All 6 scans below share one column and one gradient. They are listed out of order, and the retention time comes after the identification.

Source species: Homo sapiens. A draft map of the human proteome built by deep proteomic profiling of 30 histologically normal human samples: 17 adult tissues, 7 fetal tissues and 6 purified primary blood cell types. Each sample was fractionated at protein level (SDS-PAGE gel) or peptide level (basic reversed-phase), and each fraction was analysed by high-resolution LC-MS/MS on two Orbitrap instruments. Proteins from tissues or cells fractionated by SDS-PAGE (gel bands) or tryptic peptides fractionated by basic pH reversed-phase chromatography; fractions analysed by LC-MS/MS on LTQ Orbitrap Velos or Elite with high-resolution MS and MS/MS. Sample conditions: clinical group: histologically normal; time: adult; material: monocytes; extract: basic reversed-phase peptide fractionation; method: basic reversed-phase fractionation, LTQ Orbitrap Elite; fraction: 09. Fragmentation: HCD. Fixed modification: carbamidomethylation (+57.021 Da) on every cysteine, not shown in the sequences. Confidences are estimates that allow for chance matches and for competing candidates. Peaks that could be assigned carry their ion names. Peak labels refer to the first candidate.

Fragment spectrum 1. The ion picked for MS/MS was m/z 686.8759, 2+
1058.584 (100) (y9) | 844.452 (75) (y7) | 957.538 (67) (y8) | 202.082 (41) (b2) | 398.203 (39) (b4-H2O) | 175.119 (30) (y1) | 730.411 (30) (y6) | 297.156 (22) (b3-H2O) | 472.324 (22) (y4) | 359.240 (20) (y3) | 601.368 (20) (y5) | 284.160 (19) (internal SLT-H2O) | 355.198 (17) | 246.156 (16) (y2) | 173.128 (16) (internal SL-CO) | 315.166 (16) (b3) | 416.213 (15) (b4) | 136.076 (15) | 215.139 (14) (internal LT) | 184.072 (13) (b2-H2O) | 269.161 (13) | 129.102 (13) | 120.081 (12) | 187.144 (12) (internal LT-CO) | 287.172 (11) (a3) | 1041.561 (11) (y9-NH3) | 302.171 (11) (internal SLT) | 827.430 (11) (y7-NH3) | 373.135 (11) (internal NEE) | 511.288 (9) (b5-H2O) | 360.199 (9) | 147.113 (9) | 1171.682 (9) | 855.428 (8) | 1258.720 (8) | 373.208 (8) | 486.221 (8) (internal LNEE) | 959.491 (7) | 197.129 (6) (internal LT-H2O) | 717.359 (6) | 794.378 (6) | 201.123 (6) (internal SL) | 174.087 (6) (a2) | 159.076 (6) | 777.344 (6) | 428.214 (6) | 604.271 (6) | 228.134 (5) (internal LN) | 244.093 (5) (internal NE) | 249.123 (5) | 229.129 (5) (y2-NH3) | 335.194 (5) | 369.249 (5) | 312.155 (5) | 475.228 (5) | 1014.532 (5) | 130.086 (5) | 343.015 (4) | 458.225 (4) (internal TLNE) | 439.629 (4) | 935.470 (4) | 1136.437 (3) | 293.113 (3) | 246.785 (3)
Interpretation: [Carbamyl]-ASLTLNEEILAR
Estimated probability: 0.99
Eluted at 59.1 min

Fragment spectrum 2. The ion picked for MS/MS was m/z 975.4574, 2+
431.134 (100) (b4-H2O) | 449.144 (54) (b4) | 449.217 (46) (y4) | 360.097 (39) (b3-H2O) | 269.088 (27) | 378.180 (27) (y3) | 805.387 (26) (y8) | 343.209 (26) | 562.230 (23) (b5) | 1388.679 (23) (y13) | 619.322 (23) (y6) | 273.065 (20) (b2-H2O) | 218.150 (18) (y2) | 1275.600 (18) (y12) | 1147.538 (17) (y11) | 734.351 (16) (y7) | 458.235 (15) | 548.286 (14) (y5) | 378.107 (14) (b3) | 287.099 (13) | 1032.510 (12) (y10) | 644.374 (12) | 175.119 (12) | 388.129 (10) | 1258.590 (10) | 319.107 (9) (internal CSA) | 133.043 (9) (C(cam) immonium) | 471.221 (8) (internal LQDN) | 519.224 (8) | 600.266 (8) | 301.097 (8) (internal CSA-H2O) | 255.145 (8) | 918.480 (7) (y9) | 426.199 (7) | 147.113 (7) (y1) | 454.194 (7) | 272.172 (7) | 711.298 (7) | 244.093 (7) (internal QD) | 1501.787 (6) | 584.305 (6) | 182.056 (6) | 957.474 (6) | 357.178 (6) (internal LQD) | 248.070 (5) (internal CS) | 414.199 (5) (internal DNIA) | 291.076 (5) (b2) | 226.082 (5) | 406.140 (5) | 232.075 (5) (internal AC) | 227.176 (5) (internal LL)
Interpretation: [Carbamyl]-SCSALLQDNIADAVACAK
Estimated probability: 0.99
Eluted at 63.0 min

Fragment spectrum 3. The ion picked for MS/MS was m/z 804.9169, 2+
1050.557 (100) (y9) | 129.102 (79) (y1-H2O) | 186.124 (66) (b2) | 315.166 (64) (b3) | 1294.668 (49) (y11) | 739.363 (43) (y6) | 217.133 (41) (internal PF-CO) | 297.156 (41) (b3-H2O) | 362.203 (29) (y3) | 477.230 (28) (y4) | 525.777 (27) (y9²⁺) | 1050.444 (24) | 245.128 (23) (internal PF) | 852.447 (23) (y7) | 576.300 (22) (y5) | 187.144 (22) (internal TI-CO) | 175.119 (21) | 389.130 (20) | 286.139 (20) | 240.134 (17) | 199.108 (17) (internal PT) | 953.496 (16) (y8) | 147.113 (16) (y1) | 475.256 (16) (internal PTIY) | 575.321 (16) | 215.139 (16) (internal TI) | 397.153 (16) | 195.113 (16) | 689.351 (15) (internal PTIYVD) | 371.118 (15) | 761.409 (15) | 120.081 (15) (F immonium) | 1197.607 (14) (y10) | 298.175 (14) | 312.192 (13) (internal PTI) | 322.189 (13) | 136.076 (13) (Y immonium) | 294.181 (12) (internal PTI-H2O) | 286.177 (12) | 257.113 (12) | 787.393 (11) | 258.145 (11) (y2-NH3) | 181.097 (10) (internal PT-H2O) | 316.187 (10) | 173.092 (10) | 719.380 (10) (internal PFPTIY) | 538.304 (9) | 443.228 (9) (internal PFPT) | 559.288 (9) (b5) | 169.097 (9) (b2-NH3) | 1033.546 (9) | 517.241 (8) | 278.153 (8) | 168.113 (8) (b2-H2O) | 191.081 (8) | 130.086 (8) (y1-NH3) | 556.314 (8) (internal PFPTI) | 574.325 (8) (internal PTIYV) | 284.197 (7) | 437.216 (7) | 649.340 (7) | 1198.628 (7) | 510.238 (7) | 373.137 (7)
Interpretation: GKEPFPTIYVDSQK
Estimated probability: 0.99
Eluted at 37.8 min

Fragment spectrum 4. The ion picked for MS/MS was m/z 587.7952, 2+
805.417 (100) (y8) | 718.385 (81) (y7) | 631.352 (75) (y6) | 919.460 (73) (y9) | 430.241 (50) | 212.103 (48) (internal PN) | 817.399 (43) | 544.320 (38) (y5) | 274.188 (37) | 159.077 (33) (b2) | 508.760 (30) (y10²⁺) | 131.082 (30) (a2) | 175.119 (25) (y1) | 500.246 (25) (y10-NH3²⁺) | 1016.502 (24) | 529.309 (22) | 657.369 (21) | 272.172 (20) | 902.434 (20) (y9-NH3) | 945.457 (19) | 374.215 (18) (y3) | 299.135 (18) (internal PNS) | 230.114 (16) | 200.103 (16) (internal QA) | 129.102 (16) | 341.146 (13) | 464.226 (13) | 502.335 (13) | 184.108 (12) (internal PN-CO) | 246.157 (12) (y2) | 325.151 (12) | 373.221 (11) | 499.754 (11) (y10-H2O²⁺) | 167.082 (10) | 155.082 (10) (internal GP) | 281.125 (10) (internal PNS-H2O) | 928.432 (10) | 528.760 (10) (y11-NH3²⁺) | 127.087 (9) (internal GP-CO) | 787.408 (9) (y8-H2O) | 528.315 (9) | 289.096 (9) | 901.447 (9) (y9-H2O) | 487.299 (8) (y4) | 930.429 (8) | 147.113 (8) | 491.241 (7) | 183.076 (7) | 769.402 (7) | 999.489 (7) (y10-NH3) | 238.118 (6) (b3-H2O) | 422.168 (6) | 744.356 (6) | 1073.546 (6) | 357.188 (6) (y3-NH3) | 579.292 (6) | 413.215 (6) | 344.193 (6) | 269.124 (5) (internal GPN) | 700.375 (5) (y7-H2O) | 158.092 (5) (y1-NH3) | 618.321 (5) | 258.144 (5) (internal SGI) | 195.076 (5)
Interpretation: TGPNSSSGIQAR
Estimated probability: 0.99
Eluted at 11.9 min

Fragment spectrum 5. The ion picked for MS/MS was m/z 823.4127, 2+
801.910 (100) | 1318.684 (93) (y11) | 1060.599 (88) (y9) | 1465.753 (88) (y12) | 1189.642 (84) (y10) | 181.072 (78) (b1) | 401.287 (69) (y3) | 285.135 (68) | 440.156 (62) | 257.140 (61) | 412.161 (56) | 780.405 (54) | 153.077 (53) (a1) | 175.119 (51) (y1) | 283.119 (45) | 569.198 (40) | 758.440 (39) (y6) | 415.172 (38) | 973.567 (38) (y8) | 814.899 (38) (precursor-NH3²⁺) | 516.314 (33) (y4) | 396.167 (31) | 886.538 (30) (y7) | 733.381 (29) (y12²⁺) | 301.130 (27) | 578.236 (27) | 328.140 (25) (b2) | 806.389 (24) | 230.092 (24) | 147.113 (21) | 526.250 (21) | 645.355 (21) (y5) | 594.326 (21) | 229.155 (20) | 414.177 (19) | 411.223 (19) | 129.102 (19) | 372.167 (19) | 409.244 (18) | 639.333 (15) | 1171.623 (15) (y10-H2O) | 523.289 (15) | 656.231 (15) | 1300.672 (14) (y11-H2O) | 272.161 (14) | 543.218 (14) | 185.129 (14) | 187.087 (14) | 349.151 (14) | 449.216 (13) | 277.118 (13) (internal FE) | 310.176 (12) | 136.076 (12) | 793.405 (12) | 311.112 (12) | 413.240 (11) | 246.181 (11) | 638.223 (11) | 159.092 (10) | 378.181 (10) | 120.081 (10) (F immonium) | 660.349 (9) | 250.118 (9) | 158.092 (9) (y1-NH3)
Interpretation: [Carbamyl]-HFEESSKLEDLLR
Estimated probability: 0.99
Eluted at 52.5 min

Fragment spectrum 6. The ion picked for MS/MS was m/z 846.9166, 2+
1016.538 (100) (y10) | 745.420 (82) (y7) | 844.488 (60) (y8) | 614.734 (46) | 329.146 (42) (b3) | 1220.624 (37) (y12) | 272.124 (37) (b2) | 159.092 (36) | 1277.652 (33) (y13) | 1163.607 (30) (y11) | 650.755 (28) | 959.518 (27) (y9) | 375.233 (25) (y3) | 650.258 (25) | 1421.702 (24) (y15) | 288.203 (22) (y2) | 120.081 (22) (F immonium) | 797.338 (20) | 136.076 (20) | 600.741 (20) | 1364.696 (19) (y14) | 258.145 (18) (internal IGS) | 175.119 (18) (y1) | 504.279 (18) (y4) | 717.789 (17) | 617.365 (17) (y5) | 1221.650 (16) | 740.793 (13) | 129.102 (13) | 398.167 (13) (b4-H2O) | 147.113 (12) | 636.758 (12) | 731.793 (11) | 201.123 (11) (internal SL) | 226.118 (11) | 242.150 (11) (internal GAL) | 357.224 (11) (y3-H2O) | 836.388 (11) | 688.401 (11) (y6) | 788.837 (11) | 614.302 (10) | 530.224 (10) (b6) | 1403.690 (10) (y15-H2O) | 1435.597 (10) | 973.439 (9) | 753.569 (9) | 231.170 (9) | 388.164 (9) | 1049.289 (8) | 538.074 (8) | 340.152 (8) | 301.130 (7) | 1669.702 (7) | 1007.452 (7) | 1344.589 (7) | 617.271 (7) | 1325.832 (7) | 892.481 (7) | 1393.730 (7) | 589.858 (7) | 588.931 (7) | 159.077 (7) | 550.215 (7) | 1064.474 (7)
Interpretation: [Carbamyl]-DIGSGGFGDVGALESLR
Estimated probability: 0.99
Eluted at 66.5 min